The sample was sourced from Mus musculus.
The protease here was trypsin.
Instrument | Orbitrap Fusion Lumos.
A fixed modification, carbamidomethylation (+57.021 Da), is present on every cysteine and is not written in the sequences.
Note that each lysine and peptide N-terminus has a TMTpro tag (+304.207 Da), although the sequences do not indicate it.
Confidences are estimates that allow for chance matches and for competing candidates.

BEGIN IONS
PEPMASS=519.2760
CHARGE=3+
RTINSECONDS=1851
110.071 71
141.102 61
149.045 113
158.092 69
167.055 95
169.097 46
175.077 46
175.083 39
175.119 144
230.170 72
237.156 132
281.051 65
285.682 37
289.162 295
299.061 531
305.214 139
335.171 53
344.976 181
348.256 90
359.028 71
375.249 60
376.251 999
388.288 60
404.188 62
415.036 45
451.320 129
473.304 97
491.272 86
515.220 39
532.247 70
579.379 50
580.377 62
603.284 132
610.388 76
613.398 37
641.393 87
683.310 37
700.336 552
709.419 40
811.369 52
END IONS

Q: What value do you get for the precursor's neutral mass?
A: The m/z less the proton mass (1.00728), all multiplied by 3, is 1554.806 Da.

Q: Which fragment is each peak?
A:
175.119  y1
289.162  y3
404.188  y4
532.247  y5
603.284  y6
700.336  y7
376.251  b1
473.304  b2
641.393  b4
158.092  y1-NH3
515.220  y5-NH3
683.310  y7-NH3
811.369  y8-NH3
348.256  a1
613.398  a4
141.102  int PA-CO
169.097  int PA
305.214  whole tag

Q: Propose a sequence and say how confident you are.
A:
- APPASQPAQDGGR, probability 0.99

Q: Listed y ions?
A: y1, y3, y4, y5, y6 and y7.

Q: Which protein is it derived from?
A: Carnosine N-methyltransferase (Carnmt1, Q80UY1), residues 7 to 19.

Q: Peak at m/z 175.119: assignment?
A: m/z 175.119 corresponds to y1, i.e. the last residue (R), charge 1+.

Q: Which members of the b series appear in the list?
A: b1, b2 and b4.